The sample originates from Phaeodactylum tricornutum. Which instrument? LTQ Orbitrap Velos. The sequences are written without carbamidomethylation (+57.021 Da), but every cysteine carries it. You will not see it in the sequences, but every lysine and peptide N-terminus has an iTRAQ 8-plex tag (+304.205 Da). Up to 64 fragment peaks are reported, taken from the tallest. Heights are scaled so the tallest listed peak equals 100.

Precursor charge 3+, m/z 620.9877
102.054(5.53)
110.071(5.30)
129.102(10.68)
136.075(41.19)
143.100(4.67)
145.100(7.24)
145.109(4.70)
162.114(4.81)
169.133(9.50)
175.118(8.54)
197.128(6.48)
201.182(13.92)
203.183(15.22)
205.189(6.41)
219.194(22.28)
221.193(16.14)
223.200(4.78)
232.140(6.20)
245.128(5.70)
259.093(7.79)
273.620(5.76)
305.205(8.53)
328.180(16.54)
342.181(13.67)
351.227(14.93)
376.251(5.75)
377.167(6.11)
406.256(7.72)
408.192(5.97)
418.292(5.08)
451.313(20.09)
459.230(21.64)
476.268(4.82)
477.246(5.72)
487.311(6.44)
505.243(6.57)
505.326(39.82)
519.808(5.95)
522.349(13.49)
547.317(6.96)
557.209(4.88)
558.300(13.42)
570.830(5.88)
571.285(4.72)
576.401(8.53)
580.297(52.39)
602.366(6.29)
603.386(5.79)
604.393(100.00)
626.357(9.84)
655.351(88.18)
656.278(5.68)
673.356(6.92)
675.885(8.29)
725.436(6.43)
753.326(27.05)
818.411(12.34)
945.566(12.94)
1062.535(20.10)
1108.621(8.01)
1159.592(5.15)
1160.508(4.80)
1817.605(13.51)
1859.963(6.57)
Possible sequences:
1. TVVPPFYPVTGS(+79.97)GR [0.85]
2. TVVPPFYPVT(+79.97)GSGR [0.15]
The peaks do not settle the modification site.
Modified residues: phosphorylation on S12; Theoretical neutral mass: 1859.9490 Da; Error: -4.1 ppm; Residues whose order the peaks leave open: P5-F6, T10-S12
Assignments (top candidate):
175.118: y1+
232.140: y2+
557.209: y5+
656.278: y6+
753.326: y7+
377.167: y7++
1160.508: y10+
406.256: b1+
505.326: b2+
604.393: b3+
945.566: b6+
1108.621: b7+
459.230: y5-H3PO4+
558.300: y6-H3PO4+
655.351: y7-H3PO4+
328.180: y7-H3PO4++
818.411: y8-H3PO4+
1062.535: y10-H3PO4+
1159.592: y11-H3PO4+
580.297: y11-H3PO4++
487.311: b2-H2O+
576.401: a3+
169.133: int VP-CO
197.128: int VP
245.128: int PF
342.181: int PPF
408.192: int PFY
505.243: int PPFY
136.075: Y immonium